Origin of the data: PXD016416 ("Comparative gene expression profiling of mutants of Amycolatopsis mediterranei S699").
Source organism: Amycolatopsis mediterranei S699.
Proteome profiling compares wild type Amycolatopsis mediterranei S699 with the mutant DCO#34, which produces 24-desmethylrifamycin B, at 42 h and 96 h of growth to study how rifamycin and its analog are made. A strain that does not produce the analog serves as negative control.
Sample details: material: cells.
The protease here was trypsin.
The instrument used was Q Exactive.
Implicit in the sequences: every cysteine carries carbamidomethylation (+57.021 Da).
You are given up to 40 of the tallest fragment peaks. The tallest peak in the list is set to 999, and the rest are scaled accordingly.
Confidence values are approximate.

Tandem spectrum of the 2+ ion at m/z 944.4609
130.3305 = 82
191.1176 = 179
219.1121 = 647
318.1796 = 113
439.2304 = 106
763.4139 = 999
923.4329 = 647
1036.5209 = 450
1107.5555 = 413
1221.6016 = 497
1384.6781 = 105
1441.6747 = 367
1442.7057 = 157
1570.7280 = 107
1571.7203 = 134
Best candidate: FAVEGYNALCPNLYTR
ID confidence: 99%
Next best: none in contention
Mods: only the fixed ones
Calculated monoisotopic mass: 1886.8985 Da
Mass error: +4.6 ppm
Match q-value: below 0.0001
Taxon: Amycolatopsis mediterranei
Measured neutral mass: 1886.907 Da
Residues whose order the peaks leave open: F1-A2, P11-L13, Y14-R16
Interpreted peaks:
763.4139  y6
219.1121  b2
923.4329  y7
1221.6016  y10
1036.5209  y8
1107.5555  y9
1441.6747  y12
191.1176  a2
1571.7203  y13 iso1
318.1796  b3
1570.7280  y13
439.2304  y3
1384.6781  y11